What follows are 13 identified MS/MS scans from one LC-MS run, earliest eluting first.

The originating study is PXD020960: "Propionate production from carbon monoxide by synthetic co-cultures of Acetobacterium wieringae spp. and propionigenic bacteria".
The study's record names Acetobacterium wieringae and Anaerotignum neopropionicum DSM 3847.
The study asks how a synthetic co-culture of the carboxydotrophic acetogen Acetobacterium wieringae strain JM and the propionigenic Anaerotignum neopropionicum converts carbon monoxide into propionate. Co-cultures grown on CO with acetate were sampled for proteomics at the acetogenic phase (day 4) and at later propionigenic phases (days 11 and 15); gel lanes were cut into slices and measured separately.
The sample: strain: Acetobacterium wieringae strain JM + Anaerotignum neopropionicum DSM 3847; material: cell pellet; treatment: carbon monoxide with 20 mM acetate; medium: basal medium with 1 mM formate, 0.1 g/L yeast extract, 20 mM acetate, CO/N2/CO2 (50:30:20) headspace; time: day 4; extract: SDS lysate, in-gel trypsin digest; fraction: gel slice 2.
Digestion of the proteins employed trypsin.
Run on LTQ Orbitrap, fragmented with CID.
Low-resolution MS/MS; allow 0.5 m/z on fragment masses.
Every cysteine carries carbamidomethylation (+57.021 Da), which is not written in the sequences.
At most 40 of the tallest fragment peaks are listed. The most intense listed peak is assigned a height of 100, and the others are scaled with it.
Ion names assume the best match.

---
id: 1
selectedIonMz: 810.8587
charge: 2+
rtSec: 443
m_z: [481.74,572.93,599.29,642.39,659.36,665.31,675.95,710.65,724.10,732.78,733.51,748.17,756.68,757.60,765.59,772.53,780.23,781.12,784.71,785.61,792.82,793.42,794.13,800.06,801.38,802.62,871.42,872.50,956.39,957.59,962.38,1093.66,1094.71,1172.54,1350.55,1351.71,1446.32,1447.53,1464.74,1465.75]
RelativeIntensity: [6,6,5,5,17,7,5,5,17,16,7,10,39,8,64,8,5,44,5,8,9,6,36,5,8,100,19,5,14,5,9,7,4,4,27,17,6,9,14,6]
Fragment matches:
y6 659.36
y8 956.39
y11 1350.55
y11^2+ 675.95
y12 1464.74
y12^2+ 732.78
b5 665.31
b7 962.38
b7^2+ 481.74
b9 1172.54
y6-17 642.39
y12-17 1447.53
y11 M+1 1351.71
y12 M+1 1465.75
Peptide: RNPCHHCPIGCGR
Probability: 0.99
Mods: only the fixed ones
Formula: C63H101N27O18S3
Calculated monoisotopic mass: 1619.6980 Da

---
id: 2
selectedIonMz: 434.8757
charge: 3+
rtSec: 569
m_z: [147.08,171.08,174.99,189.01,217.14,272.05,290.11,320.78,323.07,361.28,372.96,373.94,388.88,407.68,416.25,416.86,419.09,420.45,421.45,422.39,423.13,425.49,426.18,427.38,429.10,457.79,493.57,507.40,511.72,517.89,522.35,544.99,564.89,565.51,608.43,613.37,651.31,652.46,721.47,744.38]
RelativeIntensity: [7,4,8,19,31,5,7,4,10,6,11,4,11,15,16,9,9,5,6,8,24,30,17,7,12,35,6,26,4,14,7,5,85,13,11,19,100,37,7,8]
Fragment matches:
y7 744.38
y7^2+ 372.96
y8^2+ 422.39
y9^2+ 457.79
y10^2+ 507.40
y11^2+ 564.89
y12^2+ 608.43
b2 174.99
b3 290.11
b8^2+ or b4 388.88
precursor-18^3+ 429.10
Peptide: SSDVAVCGHTAAK
Probability: 0.99
Mods: only the fixed ones
Formula: C52H87N17O20S
Calculated monoisotopic mass: 1301.6034 Da

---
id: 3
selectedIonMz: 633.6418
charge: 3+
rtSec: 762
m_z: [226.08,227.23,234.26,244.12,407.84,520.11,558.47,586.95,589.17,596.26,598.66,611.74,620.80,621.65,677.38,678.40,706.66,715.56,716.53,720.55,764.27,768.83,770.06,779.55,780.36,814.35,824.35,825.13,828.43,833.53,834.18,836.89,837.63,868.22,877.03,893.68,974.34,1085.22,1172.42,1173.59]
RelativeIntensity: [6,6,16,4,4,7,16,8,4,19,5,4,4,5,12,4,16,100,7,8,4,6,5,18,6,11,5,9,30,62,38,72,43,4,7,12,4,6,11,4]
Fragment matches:
y2 234.26
y7 677.38
y8 814.35
y8^2+ 407.84
y9 974.34
y11 1172.42
y11^2+ 586.95
y13^2+ 715.56
y14^2+ 779.55
y14^3+ 520.11
y15^2+ 836.89
y15^3+ 558.47
y16^2+ 893.68
y16^3+ 596.26
b2 227.23
b10^2+ 611.74
b14^2+ 768.83
b15^2+ 833.53
b16^2+ 877.03
y13-18^2+ or y13-17^2+ 706.66
y7 M+1 678.40
y11 M+1 1173.59
Peptide: IIDKPCPTCHGSGLESK
Probability: 0.99
Mods: only the fixed ones
Formula: C79H131N23O27S2
Calculated monoisotopic mass: 1897.9026 Da

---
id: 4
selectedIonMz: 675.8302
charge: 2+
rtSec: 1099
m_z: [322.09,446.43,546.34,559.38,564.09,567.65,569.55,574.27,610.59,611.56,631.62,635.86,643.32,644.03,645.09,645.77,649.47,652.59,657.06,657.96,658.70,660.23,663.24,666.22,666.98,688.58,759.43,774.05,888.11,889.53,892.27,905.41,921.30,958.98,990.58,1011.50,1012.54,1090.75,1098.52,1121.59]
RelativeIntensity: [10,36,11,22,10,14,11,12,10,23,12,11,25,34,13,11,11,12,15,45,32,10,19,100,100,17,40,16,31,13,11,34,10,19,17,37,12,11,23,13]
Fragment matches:
y4 446.43
y5 559.38
y6 688.58
y7 759.43
y11^2+ 611.56
b6 663.24
b8 905.41
b5-18 574.27
precursor-18^2+ 666.98
Peptide: EVYAEAEINANK
Probability: 0.99
Mods: none
Formula: C58H91N15O22
Calculated monoisotopic mass: 1349.6463 Da

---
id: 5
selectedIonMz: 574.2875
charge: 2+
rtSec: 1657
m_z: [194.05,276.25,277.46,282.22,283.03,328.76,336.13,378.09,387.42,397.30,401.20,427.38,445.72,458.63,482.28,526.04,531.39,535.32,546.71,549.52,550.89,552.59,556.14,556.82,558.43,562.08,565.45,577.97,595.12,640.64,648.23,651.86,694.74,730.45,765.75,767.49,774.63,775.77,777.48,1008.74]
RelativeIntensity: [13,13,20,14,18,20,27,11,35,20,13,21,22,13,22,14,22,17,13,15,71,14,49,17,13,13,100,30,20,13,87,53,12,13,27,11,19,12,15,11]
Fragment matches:
y2 276.25
y4 535.32
y5 648.23
y6 777.48
b3-18 282.22
b5-18 482.28
precursor-18^2+ 565.45
Peptide: EGLAELVCEK
Probability: 0.90
Mods: only the fixed ones
Formula: C48H82N12O18S
Calculated monoisotopic mass: 1146.5591 Da

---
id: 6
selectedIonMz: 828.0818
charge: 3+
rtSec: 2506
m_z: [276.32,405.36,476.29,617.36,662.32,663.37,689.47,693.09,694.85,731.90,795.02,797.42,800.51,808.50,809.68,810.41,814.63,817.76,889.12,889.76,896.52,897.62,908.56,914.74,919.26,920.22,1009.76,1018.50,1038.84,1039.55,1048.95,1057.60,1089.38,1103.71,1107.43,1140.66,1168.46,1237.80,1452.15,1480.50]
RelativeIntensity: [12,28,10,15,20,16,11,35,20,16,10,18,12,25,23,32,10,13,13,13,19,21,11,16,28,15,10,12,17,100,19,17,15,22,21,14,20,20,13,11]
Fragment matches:
y2 276.32
y3 405.36
y4 476.29
y6 689.47
b14^2+ 797.42
b16^2+ 897.62
b19^2+ 1039.55
b21^2+ 1168.46
y7-18 800.51
b13-18^2+ 731.90
Peptide: AVQEYFGDKVETIIAENVAEEK
Probability: 0.90
Mods: none
Formula: C110H172N26O39
Calculated monoisotopic mass: 2481.2275 Da

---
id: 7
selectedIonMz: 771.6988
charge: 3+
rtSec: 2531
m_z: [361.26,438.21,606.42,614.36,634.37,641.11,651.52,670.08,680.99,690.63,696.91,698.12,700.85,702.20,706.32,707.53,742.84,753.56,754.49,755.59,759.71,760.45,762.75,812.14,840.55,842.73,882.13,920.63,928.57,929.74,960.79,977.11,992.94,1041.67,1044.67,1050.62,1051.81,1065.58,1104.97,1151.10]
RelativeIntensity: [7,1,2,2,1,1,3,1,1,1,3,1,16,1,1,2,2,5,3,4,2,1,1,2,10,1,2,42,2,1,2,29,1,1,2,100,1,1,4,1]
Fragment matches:
y14^2+ 840.55
y15^2+ 920.63
y16^2+ 977.11
y17^2+ 1050.62
y17^3+ 700.85
b3 361.26
y7-17 755.59
Peptide: NVFICGDCWELFPSADKVR
Probability: 0.90
Mods: only the fixed ones
Formula: C103H153N27O30S2
Calculated monoisotopic mass: 2312.0718 Da

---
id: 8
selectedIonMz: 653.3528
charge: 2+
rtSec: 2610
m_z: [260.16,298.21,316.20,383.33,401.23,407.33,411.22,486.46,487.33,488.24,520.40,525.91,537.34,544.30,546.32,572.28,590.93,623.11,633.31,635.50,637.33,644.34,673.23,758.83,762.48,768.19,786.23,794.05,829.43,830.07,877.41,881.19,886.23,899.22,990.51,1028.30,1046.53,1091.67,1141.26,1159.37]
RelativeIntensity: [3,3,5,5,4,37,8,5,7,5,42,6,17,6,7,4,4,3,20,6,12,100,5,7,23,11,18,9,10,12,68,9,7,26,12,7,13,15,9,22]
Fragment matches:
y2 260.16
y3 407.33
y4 520.40
y5 633.31
y6 762.48
y7 877.41
y8 990.51
y9 1091.67
y9^2+ 546.32
b3 316.20
b5 544.30
b6 673.23
b7 786.23
b8 899.22
b9 1046.53
b10 1159.37
y9-18^2+ 537.34
b3-18 298.21
b4-18 411.22
b7-18 768.19
b9-18 1028.30
a4 401.23
precursor-18^2+ 644.34
Peptide: VDTLDEILM(+15.99)IK
Probability: 0.99
Mods: oxidation on M9
Formula: C57H100N12O20S
Calculated monoisotopic mass: 1304.6898 Da

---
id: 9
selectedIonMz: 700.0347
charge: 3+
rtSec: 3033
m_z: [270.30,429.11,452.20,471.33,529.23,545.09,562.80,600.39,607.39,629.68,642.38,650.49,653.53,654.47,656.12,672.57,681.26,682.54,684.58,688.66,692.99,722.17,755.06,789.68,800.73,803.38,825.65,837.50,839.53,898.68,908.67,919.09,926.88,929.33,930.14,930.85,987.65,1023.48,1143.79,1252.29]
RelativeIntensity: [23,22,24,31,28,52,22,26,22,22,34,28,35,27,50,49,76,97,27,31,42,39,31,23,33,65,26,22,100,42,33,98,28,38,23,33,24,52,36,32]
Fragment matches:
y5 545.09
y9 1023.48
b16^2+ 898.68
b17^2+ 926.88
b10-18^2+ 529.23
Peptide: KTFADLGQTISDYLELGAR
Probability: 0.90
Mods: none
Formula: C93H148N24O31
Calculated monoisotopic mass: 2097.0742 Da

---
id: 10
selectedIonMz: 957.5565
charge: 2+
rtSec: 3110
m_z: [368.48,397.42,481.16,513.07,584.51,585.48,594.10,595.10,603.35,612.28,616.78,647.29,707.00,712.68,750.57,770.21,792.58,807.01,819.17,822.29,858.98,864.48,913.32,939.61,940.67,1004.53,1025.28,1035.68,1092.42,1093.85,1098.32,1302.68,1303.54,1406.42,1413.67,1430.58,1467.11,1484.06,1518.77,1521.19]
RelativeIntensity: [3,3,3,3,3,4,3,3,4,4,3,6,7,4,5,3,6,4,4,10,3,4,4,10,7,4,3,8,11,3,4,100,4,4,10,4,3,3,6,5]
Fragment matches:
y5 603.35
y9 1035.68
y10 1092.42
y12 1302.68
y13 1430.58
b6 612.28
b8 822.29
y13-17 1413.67
a6 584.51
y12 M+1 1303.54
Peptide: IGILSQPIGAVDFITEIK
Probability: 0.90
Mods: none
Formula: C89H148N20O26
Calculated monoisotopic mass: 1913.0874 Da

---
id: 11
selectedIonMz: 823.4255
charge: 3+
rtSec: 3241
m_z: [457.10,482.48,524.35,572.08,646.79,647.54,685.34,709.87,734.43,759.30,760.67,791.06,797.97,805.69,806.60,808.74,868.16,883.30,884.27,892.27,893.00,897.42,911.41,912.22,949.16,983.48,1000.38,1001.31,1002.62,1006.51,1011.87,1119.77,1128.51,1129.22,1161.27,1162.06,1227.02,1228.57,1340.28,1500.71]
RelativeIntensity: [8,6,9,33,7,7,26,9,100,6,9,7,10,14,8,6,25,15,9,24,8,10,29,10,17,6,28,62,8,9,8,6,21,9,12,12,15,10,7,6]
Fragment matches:
y3 457.10
y4 572.08
y5 685.34
y8 1000.38
y12^2+ 734.43
y13^2+ 791.06
y15^2+ 868.16
y16^2+ 911.41
y18^2+ 1011.87
b10 1001.31
b17^2+ 892.27
b18^2+ 949.16
b19^2+ 1006.51
y18-18^2+ 1002.62
b17-18^2+ 883.30
y9 or y20^2+ 1128.51
Peptide: VLAYAESPGLPELQDSIIDYFK
Probability: 0.99
Mods: none
Formula: C115H174N24O36
Calculated monoisotopic mass: 2467.2523 Da

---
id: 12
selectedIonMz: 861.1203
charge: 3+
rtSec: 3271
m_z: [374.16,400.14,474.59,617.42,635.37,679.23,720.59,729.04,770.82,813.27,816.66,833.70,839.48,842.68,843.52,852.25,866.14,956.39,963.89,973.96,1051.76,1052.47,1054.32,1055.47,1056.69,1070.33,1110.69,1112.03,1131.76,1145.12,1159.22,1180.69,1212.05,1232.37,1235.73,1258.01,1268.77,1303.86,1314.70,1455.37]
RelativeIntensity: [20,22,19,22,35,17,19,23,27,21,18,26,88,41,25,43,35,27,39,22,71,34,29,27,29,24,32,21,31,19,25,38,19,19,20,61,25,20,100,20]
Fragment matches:
y7 720.59
y8 833.70
y11 1180.69
y21^2+ 1112.03
b8 842.68
b12 1314.70
b20^2+ 1052.47
y22-18^2+ 1159.22
b16-18^2+ 866.14
b8 M+1 843.52
Peptide: VFLNPGDVVLMESPSYLGAINAFK
Probability: 0.90
Mods: none
Formula: C120H185N27O34S
Calculated monoisotopic mass: 2580.3298 Da

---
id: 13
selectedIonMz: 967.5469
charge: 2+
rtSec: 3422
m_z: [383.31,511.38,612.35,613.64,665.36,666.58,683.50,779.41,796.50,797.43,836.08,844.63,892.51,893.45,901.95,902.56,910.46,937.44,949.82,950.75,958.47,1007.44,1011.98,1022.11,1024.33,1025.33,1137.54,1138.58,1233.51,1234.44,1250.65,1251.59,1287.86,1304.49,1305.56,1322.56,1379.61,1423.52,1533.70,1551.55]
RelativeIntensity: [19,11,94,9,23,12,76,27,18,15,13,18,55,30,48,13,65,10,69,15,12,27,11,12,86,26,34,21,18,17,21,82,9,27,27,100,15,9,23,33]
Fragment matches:
y8 1024.33
b7-18 779.41
b8-18 892.51
b8 or y7 910.46
b9-17 or y8-17 1007.44
y9 or b10 1137.54
precursor-18^2+ 958.47
y8 M+1 1025.33
Peptide: NAELLKKLNIHLEENR
Probability: 0.90
Mods: none
Formula: C84H144N26O26
Calculated monoisotopic mass: 1933.0745 Da